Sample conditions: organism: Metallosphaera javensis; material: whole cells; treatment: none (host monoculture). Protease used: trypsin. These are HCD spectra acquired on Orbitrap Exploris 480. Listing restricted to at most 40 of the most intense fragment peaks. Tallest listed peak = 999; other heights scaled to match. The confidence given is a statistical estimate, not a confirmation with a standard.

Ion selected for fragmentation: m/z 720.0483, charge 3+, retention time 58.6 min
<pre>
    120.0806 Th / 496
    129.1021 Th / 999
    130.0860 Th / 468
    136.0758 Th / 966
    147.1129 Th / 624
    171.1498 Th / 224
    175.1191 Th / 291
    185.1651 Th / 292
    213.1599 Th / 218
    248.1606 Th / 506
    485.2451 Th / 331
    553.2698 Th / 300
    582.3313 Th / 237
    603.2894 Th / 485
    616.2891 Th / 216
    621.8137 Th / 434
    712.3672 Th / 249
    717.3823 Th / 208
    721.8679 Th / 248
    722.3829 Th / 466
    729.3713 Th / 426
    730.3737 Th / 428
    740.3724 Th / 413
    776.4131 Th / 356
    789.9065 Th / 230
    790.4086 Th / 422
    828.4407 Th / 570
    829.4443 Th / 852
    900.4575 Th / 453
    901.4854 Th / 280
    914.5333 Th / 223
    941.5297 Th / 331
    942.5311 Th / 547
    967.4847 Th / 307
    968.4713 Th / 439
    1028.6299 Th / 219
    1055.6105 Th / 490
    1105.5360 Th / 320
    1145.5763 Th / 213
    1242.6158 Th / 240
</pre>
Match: RNVDMLVILHDN(+0.98)GVYGLTK
ID confidence: moderate
Observed mass: 2157.123 Da
Assignments:
<pre>
    120.0806 Th / 496 "?"
    129.1021 Th / 999 "y1-H2O"
    130.0860 Th / 468 "y1-NH3"
    136.0758 Th / 966 "imm Y"
    147.1129 Th / 624 "y1"
    171.1498 Th / 224 "?"
    175.1191 Th / 291 "?"
    185.1651 Th / 292 "?"
    213.1599 Th / 218 "?"
    248.1606 Th / 506 "y2"
    485.2451 Th / 331 "b4"
    553.2698 Th / 300 "?"
    582.3313 Th / 237 "?"
    603.2894 Th / 485 "?"
    616.2891 Th / 216 "b5"
    621.8137 Th / 434 "?"
    712.3672 Th / 249 "?"
    717.3823 Th / 208 "?"
    721.8679 Th / 248 "?"
    722.3829 Th / 466 "?"
    729.3713 Th / 426 "b6"
    730.3737 Th / 428 "?"
    740.3724 Th / 413 "?"
    776.4131 Th / 356 "?"
    789.9065 Th / 230 "?"
    790.4086 Th / 422 "?"
    828.4407 Th / 570 "b7"
    829.4443 Th / 852 "?"
    900.4575 Th / 453 "?"
    901.4854 Th / 280 "?"
    914.5333 Th / 223 "?"
    941.5297 Th / 331 "b8"
    942.5311 Th / 547 "?"
    967.4847 Th / 307 "?"
    968.4713 Th / 439 "?"
    1028.6299 Th / 219 "?"
    1055.6105 Th / 490 "?"
    1105.5360 Th / 320 "?"
    1145.5763 Th / 213 "?"
    1242.6158 Th / 240 "?"
</pre>